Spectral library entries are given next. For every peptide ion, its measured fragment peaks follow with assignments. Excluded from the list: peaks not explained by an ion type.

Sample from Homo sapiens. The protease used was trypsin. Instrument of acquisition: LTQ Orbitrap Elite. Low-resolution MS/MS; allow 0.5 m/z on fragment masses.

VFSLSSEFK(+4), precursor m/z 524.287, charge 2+
<peaks>
219.06/16 <a2>
247.04/23 <b2>
298.14/3 <y2>
334.09/6 <b3>
392.23/9 <y7-H2O 2+>
429.37/6 <b4-H2O>
474.65/6 <y8 2+>
506.37/9 <a5>
515.30/100 <p-H2O 2+>
601.35/13 <y5>
602.46/3 <y5 13C>
714.43/7 <y6>
783.48/5 <y7-H2O>
801.44/81 <y7>
802.48/13 <y7 13C>
948.56/4 <y8>
</peaks>
Match probability: 99%

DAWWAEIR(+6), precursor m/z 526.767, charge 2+
<peaks>
181.23/3 <y1>
187.03/6 <b2>
294.15/6 <y2>
355.07/6 <b3-H2O>
373.10/44 <b3>
374.10/4 <b3 13C>
423.25/19 <y3>
424.13/2 <y3 13C>
433.73/100 <y6 2+>
494.30/56 <y4>
495.26/4 <y4 13C>
517.70/21 <p-H2O 2+>
559.23/20 <b4>
560.23/3 <b4 13C>
612.32/3 <b5-H2O>
613.23/1 <b5-H2O 13C>
630.28/12 <b5>
631.27/2 <b5 13C>
680.38/96 <y5>
681.35/13 <y5 13C>
759.25/8 <b6>
760.34/2 <b6 13C>
854.37/1 <b7-H2O>
866.48/15 <y6>
867.63/3 <y6 13C>
872.44/6 <b7>
</peaks>
Match probability: 99%